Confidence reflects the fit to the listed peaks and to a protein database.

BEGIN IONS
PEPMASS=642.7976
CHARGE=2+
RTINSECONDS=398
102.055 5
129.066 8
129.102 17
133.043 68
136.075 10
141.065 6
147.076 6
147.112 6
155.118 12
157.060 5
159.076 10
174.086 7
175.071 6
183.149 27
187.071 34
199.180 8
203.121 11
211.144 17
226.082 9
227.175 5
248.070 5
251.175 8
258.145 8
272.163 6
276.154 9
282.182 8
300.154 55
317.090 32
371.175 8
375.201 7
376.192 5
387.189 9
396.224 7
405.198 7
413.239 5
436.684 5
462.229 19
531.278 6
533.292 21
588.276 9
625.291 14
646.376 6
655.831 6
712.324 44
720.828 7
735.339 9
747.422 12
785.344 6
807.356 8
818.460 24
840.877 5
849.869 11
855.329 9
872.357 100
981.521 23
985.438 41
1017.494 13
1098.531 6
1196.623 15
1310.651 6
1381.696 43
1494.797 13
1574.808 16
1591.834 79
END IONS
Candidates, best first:
1. GELLC[Carbamidomethyl]SYSNNK, confident, 99%
Calculated monoisotopic mass: 1283.5816 Da
Mass error: -0.7 ppm
Cleavages seen: 8 of 10
Observed mass: 1283.581 Da
Fragment matches:
147.112: y1
375.201: y3
462.229: y4
625.291: y5
712.324: y6
872.357: y7
436.684: y7(2+)
985.438: y8
1098.531: y9
187.071: b2
300.154: b3
413.239: b4
129.102: y1-H2O
855.329: y7-NH3
159.076: a2
272.163: a3
102.055: imm(E)
133.043: imm(C(cam))
136.075: imm(Y)

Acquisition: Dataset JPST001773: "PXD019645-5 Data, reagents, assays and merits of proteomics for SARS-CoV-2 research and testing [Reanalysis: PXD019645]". The protein sample was treated with trypsin for digestion. The experiment used Orbitrap Fusion Lumos as its mass spectrometer.